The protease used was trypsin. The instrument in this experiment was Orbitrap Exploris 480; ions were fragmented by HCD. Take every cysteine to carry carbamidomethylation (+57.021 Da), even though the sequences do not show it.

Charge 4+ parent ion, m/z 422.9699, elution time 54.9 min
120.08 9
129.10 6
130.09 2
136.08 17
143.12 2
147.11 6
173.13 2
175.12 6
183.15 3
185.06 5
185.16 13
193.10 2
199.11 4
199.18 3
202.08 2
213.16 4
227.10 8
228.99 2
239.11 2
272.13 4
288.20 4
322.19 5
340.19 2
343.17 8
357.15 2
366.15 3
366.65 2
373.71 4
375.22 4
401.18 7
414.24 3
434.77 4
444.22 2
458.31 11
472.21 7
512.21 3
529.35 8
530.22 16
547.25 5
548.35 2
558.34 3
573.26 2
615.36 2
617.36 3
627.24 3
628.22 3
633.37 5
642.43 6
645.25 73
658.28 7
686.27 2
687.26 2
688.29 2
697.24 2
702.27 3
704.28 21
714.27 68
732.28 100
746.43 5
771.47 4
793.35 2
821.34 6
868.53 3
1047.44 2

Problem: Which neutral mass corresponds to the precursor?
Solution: 1687.850 Da, i.e. (m/z − 1.00728) × 4.

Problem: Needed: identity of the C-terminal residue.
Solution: It is arginine (R).

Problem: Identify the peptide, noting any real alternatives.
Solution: RADEEGYPEIAGLLR 99%

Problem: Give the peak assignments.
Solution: imm. Y 136.08; y4 458.31; y5 529.35; b3 343.17; b4 472.21; b6 658.28; y1 175.12; b7 821.34; y6 642.43; y7 771.47; y8++ 434.77; y2 288.20; y8 868.53; b9 1047.44; a7 793.35; a4 444.22

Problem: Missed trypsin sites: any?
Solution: The missed-cleavage count is 1, with no cut after R1.

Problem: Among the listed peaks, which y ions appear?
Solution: y1, y2, y4, y5, y6, y7 and y8.

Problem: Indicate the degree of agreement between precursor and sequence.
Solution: m/z calculated: 422.9705. Resulting error: -1.5 ppm.